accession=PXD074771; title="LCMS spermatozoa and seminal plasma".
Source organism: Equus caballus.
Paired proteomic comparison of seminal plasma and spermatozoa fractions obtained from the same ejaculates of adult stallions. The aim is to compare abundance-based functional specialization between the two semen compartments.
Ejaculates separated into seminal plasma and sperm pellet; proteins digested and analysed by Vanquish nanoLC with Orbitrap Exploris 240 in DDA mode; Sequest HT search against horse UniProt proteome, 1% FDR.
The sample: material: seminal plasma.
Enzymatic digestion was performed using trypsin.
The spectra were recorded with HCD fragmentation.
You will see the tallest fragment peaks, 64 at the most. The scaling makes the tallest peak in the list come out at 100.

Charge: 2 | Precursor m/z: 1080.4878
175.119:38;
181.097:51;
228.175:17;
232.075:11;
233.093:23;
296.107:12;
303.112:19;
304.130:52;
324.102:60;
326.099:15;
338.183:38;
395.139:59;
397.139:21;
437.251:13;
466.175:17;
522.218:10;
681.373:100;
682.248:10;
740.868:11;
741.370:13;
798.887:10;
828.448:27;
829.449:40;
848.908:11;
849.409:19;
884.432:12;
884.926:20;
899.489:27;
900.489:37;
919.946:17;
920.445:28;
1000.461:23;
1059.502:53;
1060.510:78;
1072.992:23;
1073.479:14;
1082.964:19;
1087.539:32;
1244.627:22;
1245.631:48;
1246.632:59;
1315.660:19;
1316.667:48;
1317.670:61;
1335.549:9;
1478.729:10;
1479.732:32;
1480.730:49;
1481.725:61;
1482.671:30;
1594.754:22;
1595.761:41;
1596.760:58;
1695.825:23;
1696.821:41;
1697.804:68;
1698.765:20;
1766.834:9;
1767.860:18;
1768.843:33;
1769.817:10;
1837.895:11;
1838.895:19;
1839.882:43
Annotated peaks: 175.119 [y1]; 338.183 [y2]; 437.251 [y3]; 681.373 [y5]; 828.448 [y6]; 1059.502 [y8]; 1244.627 [y9]; 1315.660 [y10]; 1478.729 [y11]; 324.102 [b2]; 395.139 [b3]; 466.175 [b4]; 682.248 [b6]; 296.107 [a2]; 303.112 [C[Carbamidomethyl]AA internal]
Candidate: YC[Carbamidomethyl]AATDYAK[Carbamidomethyl]C[Carbamidomethyl]AFPFVYR
Confidence: highly likely, 90%
Next best: none close
Modifications: carbamidomethylation on C2, carbamidomethylation on K9 and carbamidomethylation on C10
Molecular formula: C99H138N24O27S2
Cleavages seen: 12 of 16
Observed mass: 2158.961 Da